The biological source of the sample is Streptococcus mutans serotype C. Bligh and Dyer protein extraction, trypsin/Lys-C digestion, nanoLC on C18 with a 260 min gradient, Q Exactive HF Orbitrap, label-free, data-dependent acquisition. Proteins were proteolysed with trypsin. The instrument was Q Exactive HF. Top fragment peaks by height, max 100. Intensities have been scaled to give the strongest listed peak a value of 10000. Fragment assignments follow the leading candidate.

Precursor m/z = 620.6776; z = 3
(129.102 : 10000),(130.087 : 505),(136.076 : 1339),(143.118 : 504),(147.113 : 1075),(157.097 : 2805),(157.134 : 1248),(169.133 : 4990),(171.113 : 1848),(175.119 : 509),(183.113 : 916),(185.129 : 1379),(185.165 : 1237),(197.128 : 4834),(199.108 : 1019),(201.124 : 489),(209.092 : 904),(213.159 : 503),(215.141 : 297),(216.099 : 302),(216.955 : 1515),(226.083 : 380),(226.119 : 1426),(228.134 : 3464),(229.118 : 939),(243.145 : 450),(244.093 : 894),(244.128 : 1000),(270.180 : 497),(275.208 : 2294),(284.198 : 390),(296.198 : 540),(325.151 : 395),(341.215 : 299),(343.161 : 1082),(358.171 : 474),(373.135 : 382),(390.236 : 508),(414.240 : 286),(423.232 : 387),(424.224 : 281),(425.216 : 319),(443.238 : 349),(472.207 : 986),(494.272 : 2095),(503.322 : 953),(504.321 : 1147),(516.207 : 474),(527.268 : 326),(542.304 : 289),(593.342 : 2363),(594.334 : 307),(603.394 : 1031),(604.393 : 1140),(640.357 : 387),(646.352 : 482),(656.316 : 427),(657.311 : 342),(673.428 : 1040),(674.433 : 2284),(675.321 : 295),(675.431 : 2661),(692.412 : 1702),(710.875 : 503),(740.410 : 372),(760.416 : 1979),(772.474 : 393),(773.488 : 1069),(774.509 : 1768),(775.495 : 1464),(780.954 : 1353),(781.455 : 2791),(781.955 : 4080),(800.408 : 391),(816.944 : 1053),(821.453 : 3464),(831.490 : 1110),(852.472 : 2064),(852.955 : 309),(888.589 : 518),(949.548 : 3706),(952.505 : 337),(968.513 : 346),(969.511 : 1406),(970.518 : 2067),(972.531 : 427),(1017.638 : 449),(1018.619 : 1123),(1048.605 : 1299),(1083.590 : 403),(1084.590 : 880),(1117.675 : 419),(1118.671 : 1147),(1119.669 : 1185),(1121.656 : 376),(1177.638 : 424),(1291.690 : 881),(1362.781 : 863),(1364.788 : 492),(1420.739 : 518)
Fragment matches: 175.119 = y1 +R, 423.232 = y3 +FT, 494.272 = y4 +A, 593.342 = y5 +V, 692.412 = y6 +V, 821.453 = y7 +E, 949.548 = y8 +K, 1048.605 = y9 +V, 1177.638 = y10 +E, 1291.690 = y11 +N, 646.352 = y11++, 1420.739 = y12 +E, 710.875 = y12++, 760.416 = y13++ +V, 816.944 = y14++ +L, 852.472 = y15++ +A, 157.097 = b2 +GV, 228.134 = b3 +A, 341.215 = b4 +L, 129.102 = a2, 270.180 = internal VVA, 284.198 = internal VAL, 325.151 = internal VEN-H2O, 343.161 = internal VEN, 373.135 = internal ENE, 472.207 = internal VENE
Sequence: GVALVENEVKEVVAFTR (confidence 0.99)
Modified residues: none; Molecular formula: C83H138N22O26; Monoisotopic mass: 1859.0153 Da; Protein match: Penicillin-binding protein 2b (pbp2b, Q8DVA0); Location: 78-94; Taxon: Streptococcus mutans; Neutral mass: 1859.011 Da